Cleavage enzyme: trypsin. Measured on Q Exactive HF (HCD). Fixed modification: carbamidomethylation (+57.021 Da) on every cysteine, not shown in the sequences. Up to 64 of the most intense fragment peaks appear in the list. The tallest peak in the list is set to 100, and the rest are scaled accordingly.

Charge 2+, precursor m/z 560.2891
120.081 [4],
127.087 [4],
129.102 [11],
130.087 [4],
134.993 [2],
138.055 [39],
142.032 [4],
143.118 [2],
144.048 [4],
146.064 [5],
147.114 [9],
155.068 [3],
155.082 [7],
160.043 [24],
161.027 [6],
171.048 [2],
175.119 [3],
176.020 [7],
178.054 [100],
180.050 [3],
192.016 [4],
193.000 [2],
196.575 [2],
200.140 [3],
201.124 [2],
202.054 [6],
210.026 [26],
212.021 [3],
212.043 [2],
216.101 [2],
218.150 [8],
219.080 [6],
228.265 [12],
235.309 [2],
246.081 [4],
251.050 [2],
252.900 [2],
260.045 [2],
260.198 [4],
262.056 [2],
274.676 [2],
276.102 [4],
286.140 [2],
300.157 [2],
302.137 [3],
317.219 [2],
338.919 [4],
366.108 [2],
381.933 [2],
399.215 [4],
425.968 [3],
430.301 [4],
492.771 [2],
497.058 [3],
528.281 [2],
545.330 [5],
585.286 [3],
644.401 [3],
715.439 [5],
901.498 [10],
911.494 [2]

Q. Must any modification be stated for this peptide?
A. Yes, it carries oxidation on M2.

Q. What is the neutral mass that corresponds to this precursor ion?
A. 1118.564 Da, where the mass equals 2 times (m/z − 1.00728).

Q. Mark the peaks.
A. 147.114 [y1 +K] | 218.150 [y2 +A] | 317.219 [y3 +V] | 430.301 [y4 +L] | 545.330 [y5 +D] | 644.401 [y6 +V] | 715.439 [y7 +A] | 901.498 [y9 +GE] | 219.080 [b2 +AM[+15.9949]] | 276.102 [b3 +G] | 129.102 [y1-H2O] | 130.087 [y1-NH3] | 200.140 [y2-H2O] | 201.124 [y2-NH3] | 155.082 [b2-CH4SO]

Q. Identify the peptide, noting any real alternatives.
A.
#1 AM[+15.9949]GEAVDLVAK (confidence 99%)

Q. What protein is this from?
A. 10-formyltetrahydrofolate dehydrogenase (LOC112458955, A0A6J1QA64, Temnothorax curvispinosus), residues 178 to 188; it is shared, with other genes numbering 1.

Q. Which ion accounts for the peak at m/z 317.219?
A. The peak at m/z 317.219 belongs to y3, i.e. the last 3 residues (VAK), charge 1+.

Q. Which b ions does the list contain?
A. b2 and b3.

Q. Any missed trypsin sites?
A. None were missed.